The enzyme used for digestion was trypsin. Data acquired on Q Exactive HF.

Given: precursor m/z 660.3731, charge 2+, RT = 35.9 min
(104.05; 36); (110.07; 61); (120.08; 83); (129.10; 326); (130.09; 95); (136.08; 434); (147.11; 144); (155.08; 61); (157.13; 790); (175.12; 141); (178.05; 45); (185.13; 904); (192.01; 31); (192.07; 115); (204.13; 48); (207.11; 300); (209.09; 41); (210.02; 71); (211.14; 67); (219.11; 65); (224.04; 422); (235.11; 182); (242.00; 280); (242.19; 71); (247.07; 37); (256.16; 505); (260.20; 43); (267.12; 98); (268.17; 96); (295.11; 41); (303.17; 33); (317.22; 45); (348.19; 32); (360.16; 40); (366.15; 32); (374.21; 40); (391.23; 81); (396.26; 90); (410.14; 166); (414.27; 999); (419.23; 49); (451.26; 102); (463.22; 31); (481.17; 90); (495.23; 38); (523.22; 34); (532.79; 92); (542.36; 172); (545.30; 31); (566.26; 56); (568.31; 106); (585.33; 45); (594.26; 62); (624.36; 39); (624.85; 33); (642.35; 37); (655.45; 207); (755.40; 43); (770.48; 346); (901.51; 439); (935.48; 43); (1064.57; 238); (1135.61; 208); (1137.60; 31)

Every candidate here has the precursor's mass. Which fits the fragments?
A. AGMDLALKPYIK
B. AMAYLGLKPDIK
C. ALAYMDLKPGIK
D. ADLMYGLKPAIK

ALAYMDLKPGIK, listed as C.

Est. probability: 0.99
Explained peaks: y4 = 414.27 | b2 = 185.13 | a2 = 157.13 | b3 = 256.16 | y8 = 901.51 | Imm-Y = 136.08 | y7 = 770.48 | y1-H2O = 129.10 | AY-CO internal = 207.11 | y9 = 1064.57 | y10 = 1135.61 | y6 = 655.45 | AY internal = 235.11 | y5 = 542.36 | YMD internal = 410.14 | y1 = 147.11 | y10++ = 568.31 | y8++ = 451.26 | YM-CO internal = 267.12 | PGI internal = 268.17 | y1-NH3 = 130.09 | y9++ = 532.79 | AYMD internal = 481.17 | y4-H2O = 396.26 | a4 = 391.23 | y2-H2O = 242.19 | PG internal = 155.08 | b4 = 419.23 | y3 = 317.22 | y2 = 260.20 | YM internal = 295.11 | MDL internal = 360.16 | MD internal = 247.07 | Imm-M = 104.05 | YMDL internal = 523.22 | y11++ = 624.85 | LAY internal = 348.19 | AYM internal = 366.15